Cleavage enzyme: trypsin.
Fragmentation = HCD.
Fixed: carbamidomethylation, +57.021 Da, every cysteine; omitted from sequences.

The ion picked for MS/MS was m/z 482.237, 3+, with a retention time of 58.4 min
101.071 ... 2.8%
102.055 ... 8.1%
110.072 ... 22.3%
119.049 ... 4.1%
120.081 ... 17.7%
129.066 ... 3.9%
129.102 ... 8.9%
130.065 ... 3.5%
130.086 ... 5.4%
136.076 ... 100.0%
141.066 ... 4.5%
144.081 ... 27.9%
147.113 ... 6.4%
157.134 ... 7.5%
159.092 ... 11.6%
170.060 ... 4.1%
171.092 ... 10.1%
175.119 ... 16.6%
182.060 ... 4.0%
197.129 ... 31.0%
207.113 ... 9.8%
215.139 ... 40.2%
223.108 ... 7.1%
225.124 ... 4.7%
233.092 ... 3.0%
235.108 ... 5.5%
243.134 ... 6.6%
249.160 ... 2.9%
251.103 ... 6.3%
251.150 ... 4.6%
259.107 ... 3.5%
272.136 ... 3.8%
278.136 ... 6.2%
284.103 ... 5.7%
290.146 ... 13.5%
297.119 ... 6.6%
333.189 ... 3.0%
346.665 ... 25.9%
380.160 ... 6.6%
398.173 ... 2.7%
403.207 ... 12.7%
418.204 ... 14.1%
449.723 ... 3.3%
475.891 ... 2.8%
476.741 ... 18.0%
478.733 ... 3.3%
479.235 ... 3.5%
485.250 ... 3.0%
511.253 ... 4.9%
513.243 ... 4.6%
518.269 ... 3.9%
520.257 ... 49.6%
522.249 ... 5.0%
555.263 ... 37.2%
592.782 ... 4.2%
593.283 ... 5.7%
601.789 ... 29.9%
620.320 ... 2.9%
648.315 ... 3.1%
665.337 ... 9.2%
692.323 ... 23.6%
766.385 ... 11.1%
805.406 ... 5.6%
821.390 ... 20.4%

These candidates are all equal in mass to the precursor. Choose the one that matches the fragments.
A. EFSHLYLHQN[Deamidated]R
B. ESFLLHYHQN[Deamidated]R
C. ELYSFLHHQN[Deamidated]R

Which one? C, ELYSFLHHQN[Deamidated]R. Count the b and y ions that match: 5 for A, 5 for B and 13 for C.

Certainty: fairly confident
Not ruled out: ELYSFLHHQ[Deamidated]NR (doubtful)
Peak annotations (best match): y1 175.119; y2 290.146; y3 418.204; y4 555.263; y4++ 278.136; y5 692.323; y5++ 346.665; y6 805.406; y6++ 403.207; y7++ 476.741; y8++ 520.257; y9++ 601.789; b2 243.134; y2-H2O 272.136; y8-H2O++ 511.253; y9-H2O++ 592.782; b2-H2O 225.124; a1 102.055; a2 215.139; int. SF-CO 207.113; int. YS-CO 223.108; int. YS-H2O 233.092; int. SF 235.108; int. YS 251.103; int. LH 251.150; int. YSF-H2O 380.160; int. YSF 398.173; int. SFLH 485.250; Q immonium 101.071; H immonium 110.072; F immonium 120.081; Y immonium 136.076; y9-H2O++ isotope 593.283